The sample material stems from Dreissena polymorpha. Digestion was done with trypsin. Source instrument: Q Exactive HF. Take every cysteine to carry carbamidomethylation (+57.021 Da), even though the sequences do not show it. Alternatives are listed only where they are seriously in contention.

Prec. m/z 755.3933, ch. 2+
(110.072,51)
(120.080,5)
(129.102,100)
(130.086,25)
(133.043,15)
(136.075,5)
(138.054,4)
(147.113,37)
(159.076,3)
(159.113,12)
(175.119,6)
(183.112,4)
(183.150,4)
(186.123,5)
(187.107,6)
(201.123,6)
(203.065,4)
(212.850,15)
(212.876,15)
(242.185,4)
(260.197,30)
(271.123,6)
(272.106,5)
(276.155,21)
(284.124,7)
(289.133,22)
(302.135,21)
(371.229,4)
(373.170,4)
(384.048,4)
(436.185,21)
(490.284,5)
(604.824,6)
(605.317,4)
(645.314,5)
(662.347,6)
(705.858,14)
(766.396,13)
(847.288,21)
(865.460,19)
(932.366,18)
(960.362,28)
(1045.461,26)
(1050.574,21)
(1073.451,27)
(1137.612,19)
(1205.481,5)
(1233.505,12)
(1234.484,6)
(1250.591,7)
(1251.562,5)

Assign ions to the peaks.
Imm-F 120.080, y1-H2O 129.102, y1-NH3 130.086, y1 147.113, a2 159.113, b2 187.107, y2-H2O 242.185, y2 260.197, b3-H2O 284.124, b3 302.135, y3-H2O 371.229, b4 373.170, y4 490.284, y11++ 604.824, b7 645.314, y12++ 662.347, y13++ 705.858, y6 766.396, y7 865.460, y9 1050.574, y10 1137.612, b12 1250.591

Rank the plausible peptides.
VSDASGKVEFTELK
Confidence in the match: 99%
Competing matches: none

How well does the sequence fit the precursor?
With a calculated m/z of 755.3934, the error comes to -0.1 ppm.

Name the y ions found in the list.
y1, y2, y4, y6, y7, y9, y10, y11, y12 and y13.

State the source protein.
Actin-modulator (DPMN_005511, A0A9D4MQI3), residues 339 to 352 (not unique: other genes encoding it, 1).